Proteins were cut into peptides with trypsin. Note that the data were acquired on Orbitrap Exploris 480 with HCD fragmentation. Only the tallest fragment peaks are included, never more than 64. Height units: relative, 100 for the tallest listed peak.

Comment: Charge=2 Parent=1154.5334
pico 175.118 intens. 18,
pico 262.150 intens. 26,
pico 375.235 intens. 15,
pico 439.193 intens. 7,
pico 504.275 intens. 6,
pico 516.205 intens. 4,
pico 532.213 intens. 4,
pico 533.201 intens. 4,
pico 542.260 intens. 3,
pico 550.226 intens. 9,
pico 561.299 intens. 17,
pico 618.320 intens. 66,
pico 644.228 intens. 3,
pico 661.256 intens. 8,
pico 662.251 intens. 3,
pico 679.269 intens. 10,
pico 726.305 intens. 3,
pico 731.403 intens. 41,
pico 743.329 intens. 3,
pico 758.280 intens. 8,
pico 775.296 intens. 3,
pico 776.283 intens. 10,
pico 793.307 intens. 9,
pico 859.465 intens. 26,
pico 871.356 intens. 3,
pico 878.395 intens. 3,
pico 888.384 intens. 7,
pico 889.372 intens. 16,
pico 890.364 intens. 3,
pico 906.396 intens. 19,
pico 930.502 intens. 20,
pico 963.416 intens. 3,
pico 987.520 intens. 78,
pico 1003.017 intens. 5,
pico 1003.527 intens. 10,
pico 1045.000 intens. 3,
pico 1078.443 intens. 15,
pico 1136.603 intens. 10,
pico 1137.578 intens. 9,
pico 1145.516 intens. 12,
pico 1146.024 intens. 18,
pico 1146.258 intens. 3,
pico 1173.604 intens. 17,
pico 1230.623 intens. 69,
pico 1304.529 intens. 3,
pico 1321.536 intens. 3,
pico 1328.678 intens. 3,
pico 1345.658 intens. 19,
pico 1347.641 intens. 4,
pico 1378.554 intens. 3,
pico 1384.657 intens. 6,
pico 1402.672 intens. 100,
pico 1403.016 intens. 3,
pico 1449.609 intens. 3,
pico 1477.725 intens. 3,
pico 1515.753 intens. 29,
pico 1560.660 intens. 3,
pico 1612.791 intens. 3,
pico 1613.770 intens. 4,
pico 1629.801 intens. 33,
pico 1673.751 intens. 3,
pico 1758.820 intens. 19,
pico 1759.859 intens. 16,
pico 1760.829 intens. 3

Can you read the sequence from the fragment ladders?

Precursor at m/z 1154.5334 and 2+, hence neutral mass 2307.052 Da.

Series: y; read from: C-terminus; start: water plus a proton (19.018):
y1 175.118: +156.100 = R
y2 262.150: +87.032 = S
y3 375.235: +113.085 = L/I
y4 504.275: +129.040 = E
y5 561.299: +57.024 = G
y6 618.320: +57.021 = G
y7 731.403: +113.083 = L/I
y8 859.465: +128.062 = Q
y9 930.502: +71.037 = A
y10 987.520: +57.018 = G
y11 1173.604: +186.084 = W
y12 1230.623: +57.019 = G
y13 1345.658: +115.035 = D
y14 1402.672: +57.014 = G
y15 1515.753: +113.081 = L/I
y16 1629.801: +114.048 = N
Step from the last y ion to MH+: 678.26 = an open gap

b ions read from the N-terminal end; the starting point is a proton (1.007):
b? 550.226: +549.219 = an open gap
b? 679.269: +129.043 = E
b? 793.307: +114.038 = N
b? 906.396: +113.089 = L/I
b? 963.416: +57.020 = G
b? 1078.443: +115.027 = D
b? 1321.536: +243.093 = a gap that may be D + Q, or E + N, or G + W (this step gives no order)
b? 1378.554: +57.018 = G
b? 1449.609: +71.055 = A

Sequence with mass gaps: [549.219]ENLGDGWGAQLGGELSR. L stands for leucine or isoleucine, which have the same mass.

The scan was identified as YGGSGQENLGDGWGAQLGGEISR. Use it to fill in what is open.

The gap of 549.219 is YGGSGQ, calculated 549.218.
Total: 2307.052 Da calculated, 2307.052 Da from the precursor.

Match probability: 0.99
Ions assigned:
mz,ion
175.118,y1
262.150,y2
375.235,y3
504.275,y4
532.213,b6-H2O
533.201,b6-NH3
550.226,b6
561.299,y5
618.320,y6
661.256,b7-H2O
679.269,b7
731.403,y7
775.296,b8-H2O
776.283,b8-NH3
793.307,b8
859.465,y8
878.395,a9
888.384,b9-H2O
889.372,b9-NH3
906.396,b9
930.502,y9
963.416,b10
987.520,y10
1078.443,b11
1145.516,parent-H2O^2+
1146.024,parent-NH3^2+
1173.604,y11
1230.623,y12
1304.529,b13-NH3
1321.536,b13
1345.658,y13
1378.554,b14
1384.657,y14-H2O
1402.672,y14
1449.609,b15
1515.753,y15
1612.791,y16-NH3
1629.801,y16
1758.820,y17